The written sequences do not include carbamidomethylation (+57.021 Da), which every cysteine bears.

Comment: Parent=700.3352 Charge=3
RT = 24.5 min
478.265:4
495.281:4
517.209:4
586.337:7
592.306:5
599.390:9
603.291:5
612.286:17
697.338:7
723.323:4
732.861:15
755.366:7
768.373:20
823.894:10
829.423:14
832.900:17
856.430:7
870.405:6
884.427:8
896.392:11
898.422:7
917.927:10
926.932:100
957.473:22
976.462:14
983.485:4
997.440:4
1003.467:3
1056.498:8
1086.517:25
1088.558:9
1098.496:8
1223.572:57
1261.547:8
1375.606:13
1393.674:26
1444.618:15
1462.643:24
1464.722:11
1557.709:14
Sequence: FVGMEAAGIHETTYNSIMK
Certainty: almost certain
Close rivals: n/a
Modified residues: none
Elemental formula: C92H143N23O29S2
Calculated mass: 2097.9863 Da
Precursor mass error: -1.2 ppm
Share of listed intensity explained: 69%
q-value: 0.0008
Cleavage: one end was not made by the enzyme
What each peak is:
y17++: 926.932
y10+: 1223.572
y12+: 1393.674
y9+: 1086.517
y8+: 957.473
y14++: 768.373
y10++: 612.286
y15++: 832.900
y13++: 732.861
y18++: 976.462
y13+: 1464.722
y17-H2O++: 917.927
y15-H2O++: 823.894
y7+: 856.430
y12++: 697.338
y6+: 755.366
y16++: 898.422
y5+: 592.306
y10-H2O++: 603.291
y4+: 478.265

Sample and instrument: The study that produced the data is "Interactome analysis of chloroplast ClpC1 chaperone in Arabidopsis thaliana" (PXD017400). Sample species: Arabidopsis thaliana. The digest was prepared with trypsin. Instrument used: Q Exactive.